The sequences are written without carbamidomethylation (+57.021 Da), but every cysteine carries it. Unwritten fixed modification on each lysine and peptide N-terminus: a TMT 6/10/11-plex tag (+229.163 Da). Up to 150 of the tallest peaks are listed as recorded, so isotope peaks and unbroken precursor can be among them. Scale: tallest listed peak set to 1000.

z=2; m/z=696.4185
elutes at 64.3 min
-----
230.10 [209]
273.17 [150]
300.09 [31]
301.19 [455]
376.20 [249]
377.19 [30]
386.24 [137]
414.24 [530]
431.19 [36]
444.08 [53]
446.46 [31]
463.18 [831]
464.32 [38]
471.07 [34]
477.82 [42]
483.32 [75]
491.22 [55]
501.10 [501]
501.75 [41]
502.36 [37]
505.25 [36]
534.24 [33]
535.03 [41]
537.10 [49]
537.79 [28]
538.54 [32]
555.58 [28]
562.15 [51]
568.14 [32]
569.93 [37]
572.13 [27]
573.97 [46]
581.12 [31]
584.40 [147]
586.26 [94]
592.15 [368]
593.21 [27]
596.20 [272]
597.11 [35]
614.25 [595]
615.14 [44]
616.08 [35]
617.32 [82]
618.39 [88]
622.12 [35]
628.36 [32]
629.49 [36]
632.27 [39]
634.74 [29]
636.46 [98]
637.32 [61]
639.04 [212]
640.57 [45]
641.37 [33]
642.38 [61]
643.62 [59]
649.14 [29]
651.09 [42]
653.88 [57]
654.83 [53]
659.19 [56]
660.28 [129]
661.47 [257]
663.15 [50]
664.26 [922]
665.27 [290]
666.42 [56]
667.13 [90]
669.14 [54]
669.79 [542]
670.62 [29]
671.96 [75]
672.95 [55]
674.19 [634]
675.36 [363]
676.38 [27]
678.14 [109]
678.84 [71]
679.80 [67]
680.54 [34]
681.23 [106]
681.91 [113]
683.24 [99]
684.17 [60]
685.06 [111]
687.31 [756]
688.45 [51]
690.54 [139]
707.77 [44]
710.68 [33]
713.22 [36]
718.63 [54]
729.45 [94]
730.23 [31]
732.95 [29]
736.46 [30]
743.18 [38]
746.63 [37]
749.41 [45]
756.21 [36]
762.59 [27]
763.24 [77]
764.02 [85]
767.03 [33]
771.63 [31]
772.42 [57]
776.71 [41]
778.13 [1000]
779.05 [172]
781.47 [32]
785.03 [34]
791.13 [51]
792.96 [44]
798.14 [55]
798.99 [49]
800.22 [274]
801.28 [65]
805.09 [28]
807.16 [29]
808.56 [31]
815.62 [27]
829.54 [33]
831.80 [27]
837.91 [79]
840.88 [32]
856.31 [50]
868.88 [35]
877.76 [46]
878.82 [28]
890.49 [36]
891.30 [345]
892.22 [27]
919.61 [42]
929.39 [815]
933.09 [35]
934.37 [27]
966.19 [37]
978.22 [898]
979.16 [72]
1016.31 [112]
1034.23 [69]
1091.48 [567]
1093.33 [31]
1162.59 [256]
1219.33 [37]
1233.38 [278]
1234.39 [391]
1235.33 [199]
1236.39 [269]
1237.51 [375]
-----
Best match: AISIWESK
How sure: high
Precursor mass error: -0.1 ppm | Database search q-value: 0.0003 | Source protein: 5'(3')-deoxyribonucleotidase, mitochondrial (Nt5m, Q8VCE6)
Identified fragments: 273.17 a1, 301.19 b1, 376.20 y1, 377.19 y1 13C, 386.24 a2, 414.24 b2, 463.18 y2, 464.32 y2 13C, 501.10 b3, 586.26 a4, 592.15 y3, 593.21 y3 13C, 596.20 b4-18, 597.11 b4-18 13C, 614.25 b4, 615.14 b4 13C, 687.31 precursor-18^2, 778.13 y4, 779.05 y4 13C, 800.22 b5, 801.28 b5 13C, 891.30 y5, 892.22 y5 13C, 929.39 b6, 978.22 y6, 979.16 y6 13C, 1016.31 b7, 1091.48 y7

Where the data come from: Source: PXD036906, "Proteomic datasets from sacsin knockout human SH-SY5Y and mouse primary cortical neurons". In terms of species, the sample is from Mus musculus. Digest: trypsin. Note that fragmentation was by CID. Expect fragment mass errors of up to 0.5 m/z.